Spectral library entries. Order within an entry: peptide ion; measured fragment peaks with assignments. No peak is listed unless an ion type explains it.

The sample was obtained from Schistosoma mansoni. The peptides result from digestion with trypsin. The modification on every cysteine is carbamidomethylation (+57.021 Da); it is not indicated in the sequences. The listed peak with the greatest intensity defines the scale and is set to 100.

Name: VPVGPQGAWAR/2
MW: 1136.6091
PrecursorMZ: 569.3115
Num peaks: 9
84.045 48 imm. Q-NH3
169.133 82 a(2)
175.119 97 y(1)
197.128 67 b(2)
257.123 16 internal QGA
560.295 23 y(5)
785.407 41 y(7)
842.426 100 y(8)
941.496 31 y(9)
Confidence in the match: almost certain, 99%

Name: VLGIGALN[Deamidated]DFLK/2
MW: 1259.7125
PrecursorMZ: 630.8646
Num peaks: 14
120.081 100 imm. F
129.102 52 y(1)-H2O
130.086 32 y(1)-NH3
147.113 37 y(1)
185.165 83 a(2)
213.160 49 b(2)
260.196 15 y(2)
270.181 46 b(3)
378.128 13 internal N[Deamidated]DF
407.265 20 y(3)
522.293 28 y(4)
637.319 34 y(5)
750.405 15 y(6)
878.459 35 y(8)
Confidence in the match: almost certain, 99%